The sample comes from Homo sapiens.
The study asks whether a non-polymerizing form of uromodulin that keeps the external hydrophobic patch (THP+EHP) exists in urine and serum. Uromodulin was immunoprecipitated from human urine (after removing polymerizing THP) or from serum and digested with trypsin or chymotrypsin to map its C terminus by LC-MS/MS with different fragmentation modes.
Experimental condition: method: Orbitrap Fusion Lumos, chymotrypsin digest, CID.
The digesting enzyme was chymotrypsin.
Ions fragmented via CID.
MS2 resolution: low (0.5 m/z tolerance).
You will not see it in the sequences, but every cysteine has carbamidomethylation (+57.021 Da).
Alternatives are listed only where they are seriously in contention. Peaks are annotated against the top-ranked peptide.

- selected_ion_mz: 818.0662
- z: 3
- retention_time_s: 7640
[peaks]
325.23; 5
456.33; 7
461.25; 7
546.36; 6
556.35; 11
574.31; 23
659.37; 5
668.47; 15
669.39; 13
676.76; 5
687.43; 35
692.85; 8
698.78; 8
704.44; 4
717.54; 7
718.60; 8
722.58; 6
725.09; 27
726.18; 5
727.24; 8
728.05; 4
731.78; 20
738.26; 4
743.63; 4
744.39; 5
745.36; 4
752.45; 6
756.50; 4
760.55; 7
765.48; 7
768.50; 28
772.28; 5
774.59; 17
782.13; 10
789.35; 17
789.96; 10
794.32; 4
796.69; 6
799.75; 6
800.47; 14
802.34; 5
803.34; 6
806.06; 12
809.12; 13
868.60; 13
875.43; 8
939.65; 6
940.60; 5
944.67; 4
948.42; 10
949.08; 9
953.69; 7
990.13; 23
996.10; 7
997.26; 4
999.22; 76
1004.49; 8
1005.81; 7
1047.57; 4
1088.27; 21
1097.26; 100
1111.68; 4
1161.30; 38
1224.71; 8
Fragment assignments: {"y4+": 456.33, "b12++": 668.47, "y6+": 717.54, "b13++": 725.09, "b14++": 789.35, "y7-H2O+": 800.47, "b15-H2O++": 809.12, "b16++": 868.60, "y8+": 875.43, "b17++ or y16-H2O++": 948.42, "b18-H2O++": 990.13, "b18++": 999.22, "y9+": 1004.49, "b19++": 1047.57, "b20-H2O++": 1088.27, "b20++": 1097.26, "b21++": 1161.30}
What it could be:
1. SGPEAPWRDPELLEGTCTPVQL [0.99]
Formula: C107H166N28O36S
Matched intensity: 50%
Bond coverage: 8 of 21
Organism: Homo sapiens